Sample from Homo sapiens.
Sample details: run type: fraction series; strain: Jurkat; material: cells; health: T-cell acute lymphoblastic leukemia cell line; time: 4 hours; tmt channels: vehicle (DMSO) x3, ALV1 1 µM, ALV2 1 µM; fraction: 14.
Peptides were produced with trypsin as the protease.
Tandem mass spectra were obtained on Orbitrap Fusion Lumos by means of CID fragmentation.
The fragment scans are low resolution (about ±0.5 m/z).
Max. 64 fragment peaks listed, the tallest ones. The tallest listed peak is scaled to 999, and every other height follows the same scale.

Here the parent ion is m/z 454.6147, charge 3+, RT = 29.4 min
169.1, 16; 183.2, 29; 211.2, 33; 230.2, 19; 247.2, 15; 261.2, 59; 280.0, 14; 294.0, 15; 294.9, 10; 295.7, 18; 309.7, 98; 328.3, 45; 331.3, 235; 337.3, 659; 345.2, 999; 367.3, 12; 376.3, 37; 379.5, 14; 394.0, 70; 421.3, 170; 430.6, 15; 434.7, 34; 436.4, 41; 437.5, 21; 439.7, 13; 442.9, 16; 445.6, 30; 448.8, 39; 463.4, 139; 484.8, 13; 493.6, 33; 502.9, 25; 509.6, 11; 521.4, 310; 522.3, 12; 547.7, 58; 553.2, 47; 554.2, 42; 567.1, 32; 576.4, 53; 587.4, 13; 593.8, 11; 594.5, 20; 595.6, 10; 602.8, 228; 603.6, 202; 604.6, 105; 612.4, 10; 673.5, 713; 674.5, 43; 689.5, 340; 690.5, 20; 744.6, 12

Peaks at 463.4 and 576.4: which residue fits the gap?
The peaks are 113.0 apart, matching leucine or isoleucine (L/I) with residue mass 113.1.

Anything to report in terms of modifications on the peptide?
Yes, it has a TMT 6/10/11-plex tag on the N-terminus and a TMT 6/10/11-plex tag on K9.

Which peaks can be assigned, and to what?
376.3 y1 +K[TMT6plex], 463.4 y2 +S, 576.4 y3 +L, 673.5 y4 +P, 337.3 y4^2, 421.3 y6^2 +PA, 521.4 b3 +[TMT6plex]-GPH, 261.2 b3^2, 309.7 b4^2 +P, 689.5 b5 +A, 345.2 b5^2, 394.0 b6^2 +P, 328.3 y4-18^2, 522.3 b3+i, 674.5 y4+i, 690.5 b5+i

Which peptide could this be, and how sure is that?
{"[TMT6plex]-GPHPAPLSK[TMT6plex]": 0.99}